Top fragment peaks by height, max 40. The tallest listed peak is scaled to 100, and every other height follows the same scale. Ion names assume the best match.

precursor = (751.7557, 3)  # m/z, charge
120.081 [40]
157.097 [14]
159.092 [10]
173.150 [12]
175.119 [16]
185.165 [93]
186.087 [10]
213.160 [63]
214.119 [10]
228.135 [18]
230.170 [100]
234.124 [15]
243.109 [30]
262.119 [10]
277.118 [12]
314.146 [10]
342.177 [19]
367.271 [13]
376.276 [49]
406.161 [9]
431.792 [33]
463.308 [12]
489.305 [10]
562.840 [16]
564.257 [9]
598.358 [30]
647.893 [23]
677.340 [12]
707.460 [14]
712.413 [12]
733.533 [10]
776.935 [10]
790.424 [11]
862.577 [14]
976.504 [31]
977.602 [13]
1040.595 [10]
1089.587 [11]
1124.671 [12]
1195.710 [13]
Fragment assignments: 376.28 = y1, 733.53 = y2, 367.27 = y2^2, 862.58 = y3, 431.79 = y3^2, 977.60 = y4, 489.31 = y4^2, 1124.67 = y5, 562.84 = y5^2, 1195.71 = y6, 598.36 = y6^2, 647.89 = y7^2, 712.41 = y8^2, 776.94 = y9^2, 213.16 = b2, 185.17 = a2, 157.10 = int. VG, 186.09 = int. AN, 228.14 = int. VGA, 234.12 = int. NF-CO, 243.11 = int. GAN, 262.12 = int. NF, 277.12 = int. FE, 342.18 = int. VGAN, 406.16 = int. FEE, 120.08 = F immonium, 230.17 = cleaved tag
Possible peptides:
1. VLVGANFEEVAFDEK[TMT6plex]K[TMT6plex] 99%
Theoretical neutral mass: 2252.2458 Da; Mass error: -0.2 ppm; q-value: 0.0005; Observed mass: 2252.245 Da; Order not shown by the fragments: V1-L2, V3-F7

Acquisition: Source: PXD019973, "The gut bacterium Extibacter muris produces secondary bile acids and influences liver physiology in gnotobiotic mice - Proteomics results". Organism of origin: Mus musculus. Sample details: material: liver. The peptides result from digestion with trypsin. Recorded on Q Exactive HF.